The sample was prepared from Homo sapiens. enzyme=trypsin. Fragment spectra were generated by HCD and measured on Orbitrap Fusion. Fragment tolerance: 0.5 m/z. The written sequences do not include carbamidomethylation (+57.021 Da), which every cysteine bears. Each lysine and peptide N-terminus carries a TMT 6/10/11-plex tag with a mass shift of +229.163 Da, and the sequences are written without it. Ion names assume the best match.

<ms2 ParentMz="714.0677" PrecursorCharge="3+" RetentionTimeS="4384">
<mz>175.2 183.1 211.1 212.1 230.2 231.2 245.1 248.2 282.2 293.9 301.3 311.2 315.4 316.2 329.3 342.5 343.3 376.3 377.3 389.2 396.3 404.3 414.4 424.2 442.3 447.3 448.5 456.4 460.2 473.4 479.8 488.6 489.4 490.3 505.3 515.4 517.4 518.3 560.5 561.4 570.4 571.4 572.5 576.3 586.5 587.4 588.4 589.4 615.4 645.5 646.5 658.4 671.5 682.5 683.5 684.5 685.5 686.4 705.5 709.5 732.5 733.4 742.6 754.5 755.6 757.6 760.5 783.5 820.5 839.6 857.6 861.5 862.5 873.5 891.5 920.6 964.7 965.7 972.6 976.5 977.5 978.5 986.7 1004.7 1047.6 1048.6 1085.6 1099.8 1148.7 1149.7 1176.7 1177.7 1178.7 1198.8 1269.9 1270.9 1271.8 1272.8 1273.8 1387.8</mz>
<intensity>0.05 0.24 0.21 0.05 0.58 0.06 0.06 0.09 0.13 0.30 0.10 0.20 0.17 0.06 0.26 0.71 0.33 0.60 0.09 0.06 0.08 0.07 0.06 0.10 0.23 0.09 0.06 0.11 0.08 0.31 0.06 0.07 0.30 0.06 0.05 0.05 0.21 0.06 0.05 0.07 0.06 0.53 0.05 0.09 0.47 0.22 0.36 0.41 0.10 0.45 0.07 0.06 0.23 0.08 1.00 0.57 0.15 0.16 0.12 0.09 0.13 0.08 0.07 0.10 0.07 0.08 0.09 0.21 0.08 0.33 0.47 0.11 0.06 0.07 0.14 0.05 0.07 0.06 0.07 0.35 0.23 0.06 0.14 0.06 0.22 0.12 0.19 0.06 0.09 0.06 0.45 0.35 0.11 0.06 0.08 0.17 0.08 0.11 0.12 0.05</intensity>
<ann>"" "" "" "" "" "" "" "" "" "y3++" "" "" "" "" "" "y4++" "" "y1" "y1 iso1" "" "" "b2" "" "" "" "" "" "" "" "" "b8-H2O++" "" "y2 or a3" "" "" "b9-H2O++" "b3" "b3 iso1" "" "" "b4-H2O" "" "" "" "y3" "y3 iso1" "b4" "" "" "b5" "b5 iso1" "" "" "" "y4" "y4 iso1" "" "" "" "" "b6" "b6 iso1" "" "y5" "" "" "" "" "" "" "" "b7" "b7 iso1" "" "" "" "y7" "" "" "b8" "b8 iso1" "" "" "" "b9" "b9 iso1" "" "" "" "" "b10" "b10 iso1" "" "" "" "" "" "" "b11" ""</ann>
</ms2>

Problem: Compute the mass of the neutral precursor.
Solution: It comes to 2139.181 Da, via (m/z − 1.00728) × 3.

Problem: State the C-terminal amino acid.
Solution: K, lysine.

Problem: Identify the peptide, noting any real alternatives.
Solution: SSIAGSEDAEPLAPPIK [firm]

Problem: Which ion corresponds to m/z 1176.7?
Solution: What appears at m/z 1176.7 is b10, namely the first 10 residues (SSIAGSEDAE), charge 1+.

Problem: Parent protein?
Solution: Histone-lysine N-methyltransferase 2A (KMT2A, Q03164), residues 1114 to 1130.

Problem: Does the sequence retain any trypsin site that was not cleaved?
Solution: There are none.

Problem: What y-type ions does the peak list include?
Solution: y1, y3, y4, y5 and y7.